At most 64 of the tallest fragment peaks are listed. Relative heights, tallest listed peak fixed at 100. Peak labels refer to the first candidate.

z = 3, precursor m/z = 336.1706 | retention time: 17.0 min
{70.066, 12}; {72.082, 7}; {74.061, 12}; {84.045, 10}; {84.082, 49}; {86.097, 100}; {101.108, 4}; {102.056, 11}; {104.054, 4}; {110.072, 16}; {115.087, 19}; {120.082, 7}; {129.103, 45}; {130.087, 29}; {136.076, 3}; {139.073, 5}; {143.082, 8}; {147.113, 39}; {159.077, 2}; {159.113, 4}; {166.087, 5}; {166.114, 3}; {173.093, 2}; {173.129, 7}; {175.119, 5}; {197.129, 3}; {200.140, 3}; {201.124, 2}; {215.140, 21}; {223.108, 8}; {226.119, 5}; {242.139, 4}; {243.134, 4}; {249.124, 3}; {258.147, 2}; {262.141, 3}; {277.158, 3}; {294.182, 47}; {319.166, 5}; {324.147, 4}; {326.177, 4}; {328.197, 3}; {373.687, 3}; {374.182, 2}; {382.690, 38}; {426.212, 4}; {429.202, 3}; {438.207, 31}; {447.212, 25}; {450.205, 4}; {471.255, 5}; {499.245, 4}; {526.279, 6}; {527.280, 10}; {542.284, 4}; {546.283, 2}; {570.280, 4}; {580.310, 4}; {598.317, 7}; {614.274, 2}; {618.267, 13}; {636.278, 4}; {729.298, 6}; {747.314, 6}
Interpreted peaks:
  74.061 y1++
  84.045 immonium E-H2O
  84.082 immonium K-NH3
  86.097 immonium L/I
  101.108 immonium K
  102.056 immonium E
  104.054 immonium M
  129.103 y1-H2O
  130.087 y1-NH3
  147.113 y1
  159.077 int GT
  215.140 a2
  243.134 b2
  262.141 y2
  319.166 y3
  373.687 y7-H2O++
  374.182 y7-NH3++
  382.690 y7++
  438.207 y8-H2O++
  447.212 y8++
  450.205 y4
Possible peptides:
1. LEGTRMGDK - very high, 98%
PTMs: none
Formula: C40H71N13O15S
Error: -1.3 ppm
Order not fixed by the main ion series: G3-R5

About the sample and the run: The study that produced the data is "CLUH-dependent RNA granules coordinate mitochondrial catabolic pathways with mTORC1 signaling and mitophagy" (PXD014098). The sample derives from Mus musculus. Recorded for this sample: material: primary hepatocytes; genotype: liver-specific Cluh knockout. The digest was prepared with trypsin. Mass spectrometer Q Exactive, fragmentation HCD.